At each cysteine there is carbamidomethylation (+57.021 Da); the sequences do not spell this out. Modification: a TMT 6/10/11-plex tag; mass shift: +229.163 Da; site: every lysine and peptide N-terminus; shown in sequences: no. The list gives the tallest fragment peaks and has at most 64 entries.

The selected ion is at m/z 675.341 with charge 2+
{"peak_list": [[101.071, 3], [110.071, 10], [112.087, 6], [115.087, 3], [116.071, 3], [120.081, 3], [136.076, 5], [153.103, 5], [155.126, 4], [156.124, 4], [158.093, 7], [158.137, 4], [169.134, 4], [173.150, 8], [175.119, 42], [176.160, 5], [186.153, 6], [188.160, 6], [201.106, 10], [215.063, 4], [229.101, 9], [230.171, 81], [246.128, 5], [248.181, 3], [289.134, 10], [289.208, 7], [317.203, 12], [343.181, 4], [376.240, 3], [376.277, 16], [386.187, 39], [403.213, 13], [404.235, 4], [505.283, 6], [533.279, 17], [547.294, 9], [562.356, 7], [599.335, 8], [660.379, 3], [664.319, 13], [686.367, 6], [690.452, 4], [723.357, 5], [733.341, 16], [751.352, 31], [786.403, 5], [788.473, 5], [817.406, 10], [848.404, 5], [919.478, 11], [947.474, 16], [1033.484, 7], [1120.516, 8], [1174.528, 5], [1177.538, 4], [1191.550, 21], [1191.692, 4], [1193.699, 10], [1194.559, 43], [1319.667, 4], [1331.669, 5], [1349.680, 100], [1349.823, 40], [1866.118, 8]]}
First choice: SSEMSPVPMR
Reliability: 0.99
Chemical formula: C53[13C]4H97N14[15N]O18S2
Theoretical neutral mass: 1348.6682 Da
Share of listed intensity explained: 60%
Backbone bonds with an ion: 8 of 9
Species: Homo sapiens
Precursor neutral mass: 1348.667 Da
Stretches of unproven order: P8-M9
What each peak is:
m/z 175.119: y1
m/z 403.213: y3
m/z 599.335: y5
m/z 686.367: y6
m/z 817.406: y7
m/z 1033.484: y9
m/z 317.203: b1
m/z 404.235: b2
m/z 533.279: b3
m/z 664.319: b4
m/z 751.352: b5
m/z 848.404: b6
m/z 947.474: b7
m/z 158.093: y1-NH3
m/z 289.134: y2-NH3
m/z 386.187: y3-NH3
m/z 733.341: b5-H2O
m/z 289.208: a1
m/z 376.240: a2
m/z 505.283: a3
m/z 723.357: a5
m/z 919.478: a7
m/z 1349.680: prec
m/z 112.087: Imm-R-NH3
m/z 230.171: cleaved tag

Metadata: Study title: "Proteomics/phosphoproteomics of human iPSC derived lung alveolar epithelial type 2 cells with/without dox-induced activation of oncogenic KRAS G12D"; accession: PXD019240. The sample was sourced from Homo sapiens. Conditions of this sample: strain: iPSC line with NKX2-1 GFP and SFTPC tdTomato reporters; material: iPSC-derived alveolar epithelial type 2 cells; genotype: doxycycline-inducible KRAS G12D in AAVS1; extract: whole proteome; tmt mix: doxycycline vs vehicle. For digestion, trypsin was used. Acquisition was done on Q Exactive HF-X. The peak lists were processed by MaxQuant, which moves fragments of known charge to their 1+ m/z.